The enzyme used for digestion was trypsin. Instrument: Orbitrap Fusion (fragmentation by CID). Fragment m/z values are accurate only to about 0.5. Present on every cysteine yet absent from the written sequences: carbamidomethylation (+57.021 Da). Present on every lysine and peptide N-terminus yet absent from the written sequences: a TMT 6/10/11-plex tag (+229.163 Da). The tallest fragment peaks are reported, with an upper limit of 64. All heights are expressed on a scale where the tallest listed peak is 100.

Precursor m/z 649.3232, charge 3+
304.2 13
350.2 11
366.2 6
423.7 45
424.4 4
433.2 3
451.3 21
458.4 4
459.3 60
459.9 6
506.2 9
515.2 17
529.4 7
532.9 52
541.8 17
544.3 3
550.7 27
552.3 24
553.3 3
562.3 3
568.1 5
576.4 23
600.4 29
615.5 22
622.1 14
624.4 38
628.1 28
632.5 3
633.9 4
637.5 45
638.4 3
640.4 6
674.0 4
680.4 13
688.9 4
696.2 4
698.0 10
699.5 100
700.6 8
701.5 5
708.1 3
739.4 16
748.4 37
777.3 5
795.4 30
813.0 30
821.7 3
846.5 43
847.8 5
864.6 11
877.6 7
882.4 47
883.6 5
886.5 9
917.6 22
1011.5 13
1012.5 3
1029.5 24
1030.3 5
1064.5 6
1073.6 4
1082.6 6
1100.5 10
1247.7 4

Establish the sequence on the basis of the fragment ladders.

For the precursor at m/z 649.3232 in charge state 3+, the neutral mass is 1944.948 Da.

Reading the y ions from the C-terminus, with water plus a proton (19.018) as the start:
y2 304.2: +285.2 = a gap (could be E + R, or V + W, in either order)
y3 451.3: +147.1 = F
y4 552.3: +101.0 = T
y5 680.4: +128.1 = Q
y6 795.4: +115.0 = D
y7 882.4: +87.0 = S
y8 1029.5: +147.1 = tentatively F, or M(+15.99)
y9 1100.5: +71.0 = A
y10 1247.7: +147.2 = F
From the last y ion up to MH+: 698.3 = residues left unassigned

b series, reading in from the N-terminus, initial value a proton (1.007):
b2 458.4: +457.4 = a gap (could be D + L/I, or E + V, or M + P, or N + N, after taking off the terminal +229.16, in either order)
b3 529.4: +71.0 = A
b4 600.4: +71.0 = A
b5 699.5: +99.1 = V
b6 846.5: +147.0 = F
b7 917.6: +71.1 = A
b8 1064.5: +146.9 = tentatively F, or M(+15.99)

That gives <457.4>AAVFA<146.9>SDQTF<285.2>; these steps do not settle the rest.

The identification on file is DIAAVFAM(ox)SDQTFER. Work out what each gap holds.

- (tmt)-DI: calculated 457.274, observed 457.4
- M(ox): calculated 147.035, observed 146.9
- ER: calculated 285.144, observed 285.2
Whole peptide: calculated 1944.945 Da, measured 1944.948.

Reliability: firm, 99%
Fragment ions:
m/z 304.2: y2
m/z 350.2: b5++
m/z 423.7: b6++
m/z 451.3: y3
m/z 458.4: b2
m/z 459.3: b7++
m/z 506.2: y8-H2O++
m/z 515.2: y8++
m/z 529.4: b3
m/z 532.9: b8++
m/z 541.8: y9-H2O++
m/z 550.7: y9++
m/z 552.3: y4
m/z 553.3: y4 M+1
m/z 576.4: b9++
m/z 600.4: b4
m/z 615.5: y10-H2O++
m/z 624.4: y10++
m/z 633.9: b10++
m/z 674.0: y11++
m/z 680.4: y5
m/z 688.9: b11-H2O++
m/z 698.0: b11++
m/z 699.5: b5
m/z 700.6: b5 M+1
m/z 739.4: b12-H2O++
m/z 748.4: b12++
m/z 777.3: y6-H2O
m/z 795.4: y6
m/z 813.0: b13-H2O++
m/z 846.5: b6
m/z 877.6: b14-H2O++
m/z 882.4: y7
m/z 883.6: y7 M+1
m/z 886.5: b14++
m/z 917.6: b7
m/z 1011.5: y8-H2O
m/z 1029.5: y8
m/z 1030.3: y8 M+1
m/z 1064.5: b8
m/z 1100.5: y9
m/z 1247.7: y10